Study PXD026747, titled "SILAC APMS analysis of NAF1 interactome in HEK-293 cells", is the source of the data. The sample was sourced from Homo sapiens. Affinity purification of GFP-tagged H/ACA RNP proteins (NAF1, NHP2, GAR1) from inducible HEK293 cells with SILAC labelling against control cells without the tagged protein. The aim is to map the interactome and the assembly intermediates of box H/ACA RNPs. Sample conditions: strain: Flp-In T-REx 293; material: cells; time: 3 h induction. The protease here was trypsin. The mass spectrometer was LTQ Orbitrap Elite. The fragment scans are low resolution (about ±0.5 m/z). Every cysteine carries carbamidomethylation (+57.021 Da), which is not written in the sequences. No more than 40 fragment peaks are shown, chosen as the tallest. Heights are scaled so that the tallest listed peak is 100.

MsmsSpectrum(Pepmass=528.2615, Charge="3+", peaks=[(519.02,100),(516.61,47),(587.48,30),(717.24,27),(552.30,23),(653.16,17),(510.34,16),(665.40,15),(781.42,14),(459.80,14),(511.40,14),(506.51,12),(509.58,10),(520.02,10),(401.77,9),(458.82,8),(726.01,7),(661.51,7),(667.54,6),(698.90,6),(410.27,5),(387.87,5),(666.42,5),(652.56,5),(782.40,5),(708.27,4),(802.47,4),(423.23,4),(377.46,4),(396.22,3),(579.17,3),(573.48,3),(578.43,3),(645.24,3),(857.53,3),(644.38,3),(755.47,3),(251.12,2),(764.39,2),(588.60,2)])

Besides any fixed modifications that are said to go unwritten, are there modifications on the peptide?
The answer is yes: a heavy SILAC label on R1 and a SILAC label on K12.

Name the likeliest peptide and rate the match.
R[Label:13C(6)]MEELHNQEMQK[Label:2H(4)] (confident, 99%)

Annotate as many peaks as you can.
y3 at 410.27, y6 at 781.42, y7 2+ at 459.80, y8 2+ at 516.61, b3 at 423.23, b4 at 552.30, b5 at 665.40, b6 at 802.47, b6 2+ at 401.77, b7 2+ at 458.82, b9 2+ at 587.48, b10 2+ at 653.16, b11 2+ at 717.24, y6-NH3 at 764.39, b5 iso1 at 666.42, y6 iso1 at 782.40

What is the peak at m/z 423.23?
The peak at m/z 423.23 comes from b3, that is, the first 3 residues (RME), charge 1+.

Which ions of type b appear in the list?
b3, b4, b5, b6, b7, b9, b10 and b11.

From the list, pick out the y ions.
y3, y6, y7 and y8.